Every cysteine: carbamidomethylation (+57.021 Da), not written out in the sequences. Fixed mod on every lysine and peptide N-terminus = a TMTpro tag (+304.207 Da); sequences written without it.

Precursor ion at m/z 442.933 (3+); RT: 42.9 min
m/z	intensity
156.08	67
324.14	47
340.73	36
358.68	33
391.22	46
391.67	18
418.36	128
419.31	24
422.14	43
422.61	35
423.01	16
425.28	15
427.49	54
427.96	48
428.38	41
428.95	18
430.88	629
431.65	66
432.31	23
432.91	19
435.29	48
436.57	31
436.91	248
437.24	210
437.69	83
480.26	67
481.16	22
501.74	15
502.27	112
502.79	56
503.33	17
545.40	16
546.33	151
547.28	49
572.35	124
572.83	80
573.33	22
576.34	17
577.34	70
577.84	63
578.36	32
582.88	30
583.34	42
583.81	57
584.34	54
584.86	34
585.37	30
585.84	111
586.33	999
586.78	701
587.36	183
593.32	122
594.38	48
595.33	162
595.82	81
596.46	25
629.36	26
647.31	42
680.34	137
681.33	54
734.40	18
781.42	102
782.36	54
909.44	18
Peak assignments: {"586.33": "b8^2", "436.91": "parent-H2O^3", "546.33": "b2", "680.34": "y6", "418.36": "b1", "593.32": "y5", "502.27": "b6^2", "781.42": "y7", "480.26": "y4", "156.08": "y1", "782.36": "y7 M+1", "681.33": "y6 M+1", "547.28": "b2 M+1", "594.38": "y5 M+1", "324.14": "y3", "391.22": "y7^2", "647.31": "b3", "340.73": "y6^2", "629.36": "b3-H2O", "419.31": "b1 M+1", "481.16": "y4 M+1", "734.40": "b4", "909.44": "y8"}
Putative IDs:
1. LQTSLRPAH, high, 99%
PTMs: only the fixed ones | Cleavages seen: 7 of 8 | Precursor neutral mass: 1325.777 Da | Order not shown by the fragments: P7-A8

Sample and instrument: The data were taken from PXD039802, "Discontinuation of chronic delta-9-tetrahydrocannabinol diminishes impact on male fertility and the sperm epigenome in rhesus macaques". Sample origin: Macaca mulatta. Recorded for this sample: run type: fraction series; material: seminal fluid; mixed conditions: pre-THC, moderate THC, heavy THC and post-discontinuation samples plus pooled reference. For digestion, trypsin was used. Analysis was carried out on Orbitrap Fusion. Fragment m/z values are accurate only to about 0.5.